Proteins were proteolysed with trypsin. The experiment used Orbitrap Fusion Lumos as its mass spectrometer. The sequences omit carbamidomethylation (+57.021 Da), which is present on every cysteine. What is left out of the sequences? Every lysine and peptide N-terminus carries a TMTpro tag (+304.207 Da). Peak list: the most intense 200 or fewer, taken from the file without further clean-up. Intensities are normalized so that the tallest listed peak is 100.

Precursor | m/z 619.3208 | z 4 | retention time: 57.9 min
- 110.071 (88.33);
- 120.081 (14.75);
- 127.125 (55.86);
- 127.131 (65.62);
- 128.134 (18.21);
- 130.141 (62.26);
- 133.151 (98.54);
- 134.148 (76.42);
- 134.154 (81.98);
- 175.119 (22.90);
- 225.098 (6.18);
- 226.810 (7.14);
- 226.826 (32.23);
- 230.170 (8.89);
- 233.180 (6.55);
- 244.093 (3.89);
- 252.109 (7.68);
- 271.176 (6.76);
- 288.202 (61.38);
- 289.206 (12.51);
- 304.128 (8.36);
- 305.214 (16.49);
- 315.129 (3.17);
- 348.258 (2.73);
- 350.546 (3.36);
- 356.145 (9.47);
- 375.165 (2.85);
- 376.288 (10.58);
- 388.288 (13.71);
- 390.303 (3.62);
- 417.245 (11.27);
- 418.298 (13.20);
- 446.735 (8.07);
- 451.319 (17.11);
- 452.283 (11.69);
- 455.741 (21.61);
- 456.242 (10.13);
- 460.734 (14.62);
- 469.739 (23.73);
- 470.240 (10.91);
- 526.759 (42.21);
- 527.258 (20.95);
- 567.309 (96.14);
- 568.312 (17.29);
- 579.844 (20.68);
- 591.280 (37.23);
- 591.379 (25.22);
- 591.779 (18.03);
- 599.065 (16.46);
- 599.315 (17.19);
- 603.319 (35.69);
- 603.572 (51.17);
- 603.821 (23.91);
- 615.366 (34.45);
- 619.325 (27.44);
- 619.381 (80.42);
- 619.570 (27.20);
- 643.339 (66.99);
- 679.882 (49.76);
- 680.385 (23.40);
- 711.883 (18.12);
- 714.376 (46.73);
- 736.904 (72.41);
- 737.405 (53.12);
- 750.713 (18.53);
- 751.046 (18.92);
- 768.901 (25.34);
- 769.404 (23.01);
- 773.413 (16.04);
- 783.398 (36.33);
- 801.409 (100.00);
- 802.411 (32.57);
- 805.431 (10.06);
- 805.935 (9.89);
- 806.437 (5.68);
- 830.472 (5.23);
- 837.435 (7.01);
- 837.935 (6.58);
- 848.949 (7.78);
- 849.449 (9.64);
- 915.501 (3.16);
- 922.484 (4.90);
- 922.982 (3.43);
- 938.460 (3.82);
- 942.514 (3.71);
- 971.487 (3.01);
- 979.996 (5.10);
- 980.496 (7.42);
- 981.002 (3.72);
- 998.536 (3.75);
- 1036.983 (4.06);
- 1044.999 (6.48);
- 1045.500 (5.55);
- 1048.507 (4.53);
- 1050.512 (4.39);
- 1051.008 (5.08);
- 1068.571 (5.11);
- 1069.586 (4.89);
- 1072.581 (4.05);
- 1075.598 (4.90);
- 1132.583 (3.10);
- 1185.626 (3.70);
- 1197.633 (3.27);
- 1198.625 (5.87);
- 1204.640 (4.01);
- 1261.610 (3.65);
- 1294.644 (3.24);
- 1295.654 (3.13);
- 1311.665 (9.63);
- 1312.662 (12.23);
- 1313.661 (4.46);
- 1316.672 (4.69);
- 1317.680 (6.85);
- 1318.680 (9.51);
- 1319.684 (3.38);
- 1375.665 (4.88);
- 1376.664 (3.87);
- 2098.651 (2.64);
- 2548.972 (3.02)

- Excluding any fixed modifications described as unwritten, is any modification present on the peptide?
  Yes, list oxidation on M9.

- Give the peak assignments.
  175.119 [y_1 +R]; 288.202 [y_2 +I]; 417.245 [y_3 +E]; 643.339 [y_5 +PE]; 711.883 [y_9^2]; 768.901 [y_10^2 +N]; 837.435 [y_11^2 +H]; 452.283 [b_1 +F]; 567.309 [b_2 +D]; 714.376 [b_3 +F]; 801.409 [b_4 +S]; 938.460 [b_5 +H]; 469.739 [b_5^2]; 526.759 [b_6^2 +N]; 591.280 [b_7^2 +E]; 271.176 [y_2-17]; 679.882 [y_9-64^2]; 736.904 [y_10-64^2]; 805.431 [y_11-64^2]; 783.398 [b_4-18]; 460.734 [b_5-18^2]; 773.413 [a_4]; 603.319 [prec-64^4]; 619.325 [prec^4]; 225.098 [SH internal]; 244.093 [NE internal]; 252.109 [HN internal]; 315.129 [NEA internal]; 356.145 [PEE internal]; 806.437 [M(+15.99)KPE internal]; 110.071 [imm H]; 120.081 [imm F]; 305.214 [intact tag]; 127.125 [reporter ion]; 127.131 [reporter ion]; 128.134 [reporter ion]; 130.141 [reporter ion]; 133.151 [reporter ion]; 134.148 [reporter ion]; 134.154 [reporter ion]; 289.206 [y_2 13C]; 470.240 [b_5^2 13C]; 527.258 [b_6^2 13C]; 568.312 [b_2 13C]; 591.779 [b_7^2 13C]; 603.572 [prec-64^4 13C]; 603.821 [prec-64^4 13C2]; 619.570 [prec^4 13C]; 680.385 [y_9-64^2 13C]; 737.405 [y_10-64^2 13C]; 769.404 [y_10^2 13C]; 802.411 [b_4 13C]; 805.935 [y_11-64^2 13C]; 837.935 [y_11^2 13C]

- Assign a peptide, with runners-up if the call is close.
  FDFSHNEAM(+15.99)KPEEIR
Assignment confidence: firm